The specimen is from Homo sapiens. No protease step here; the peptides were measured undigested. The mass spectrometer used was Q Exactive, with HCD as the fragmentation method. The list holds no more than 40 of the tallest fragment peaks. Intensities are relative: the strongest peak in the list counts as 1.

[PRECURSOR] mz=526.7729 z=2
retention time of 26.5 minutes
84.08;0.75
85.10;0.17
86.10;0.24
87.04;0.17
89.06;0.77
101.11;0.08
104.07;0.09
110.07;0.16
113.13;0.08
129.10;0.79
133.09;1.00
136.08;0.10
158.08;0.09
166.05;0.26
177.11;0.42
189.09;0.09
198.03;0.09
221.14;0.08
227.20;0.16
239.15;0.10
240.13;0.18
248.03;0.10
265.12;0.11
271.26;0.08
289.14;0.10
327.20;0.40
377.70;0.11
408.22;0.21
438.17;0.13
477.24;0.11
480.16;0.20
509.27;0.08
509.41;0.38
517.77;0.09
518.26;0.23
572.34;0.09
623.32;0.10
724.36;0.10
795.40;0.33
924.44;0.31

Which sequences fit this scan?
KEATYGERV (almost certain)

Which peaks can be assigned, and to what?
imm(K-NH3) 84.08; a1 101.11; imm(Y) 136.08; b2-H2O 240.13; prec-H2O++ 517.77; prec-NH3++ 518.26; y5 623.32; y6 724.36; y7 795.40; y8 924.44

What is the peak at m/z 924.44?
The identity of the m/z 924.44 peak is y8: the last 8 residues (EATYGERV), charge 1+.

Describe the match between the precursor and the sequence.
The calculated m/z is 526.7722, so the error is +1.4 ppm.

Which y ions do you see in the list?
y5, y6, y7 and y8.